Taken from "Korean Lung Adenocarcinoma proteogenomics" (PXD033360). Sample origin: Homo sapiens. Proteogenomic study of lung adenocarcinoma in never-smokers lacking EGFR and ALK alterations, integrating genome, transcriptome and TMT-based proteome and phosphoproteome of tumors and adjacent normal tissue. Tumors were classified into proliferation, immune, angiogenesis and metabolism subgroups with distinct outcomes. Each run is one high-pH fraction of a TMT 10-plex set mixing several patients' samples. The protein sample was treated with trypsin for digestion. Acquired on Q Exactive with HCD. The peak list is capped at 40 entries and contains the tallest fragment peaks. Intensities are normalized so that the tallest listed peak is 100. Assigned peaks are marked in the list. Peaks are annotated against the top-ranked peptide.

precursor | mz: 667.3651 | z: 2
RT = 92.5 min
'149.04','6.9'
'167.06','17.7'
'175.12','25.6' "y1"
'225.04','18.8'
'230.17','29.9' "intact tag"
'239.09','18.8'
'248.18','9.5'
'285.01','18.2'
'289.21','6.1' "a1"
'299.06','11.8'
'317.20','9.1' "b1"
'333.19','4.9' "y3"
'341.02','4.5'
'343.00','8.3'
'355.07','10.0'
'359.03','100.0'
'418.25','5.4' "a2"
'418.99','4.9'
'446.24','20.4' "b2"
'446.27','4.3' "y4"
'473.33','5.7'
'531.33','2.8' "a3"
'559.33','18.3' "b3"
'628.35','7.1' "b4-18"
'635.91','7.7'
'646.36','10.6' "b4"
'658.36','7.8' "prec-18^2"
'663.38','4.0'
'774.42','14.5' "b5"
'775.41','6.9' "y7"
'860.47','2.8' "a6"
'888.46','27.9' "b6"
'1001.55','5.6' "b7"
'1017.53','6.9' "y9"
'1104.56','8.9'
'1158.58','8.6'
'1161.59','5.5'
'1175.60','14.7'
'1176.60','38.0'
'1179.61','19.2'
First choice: (+229.16)-SELSQNISAR - 0.99
PTMs: a TMT 6/10/11-plex tag on the N-terminus; Formula: C52[13C]4H97N16[15N]O20; Precursor error: -3.3 ppm; Intensity explained: 39%; Bonds covered: 8 of 9; Organism: Homo sapiens; Precursor neutral mass: 1332.716 Da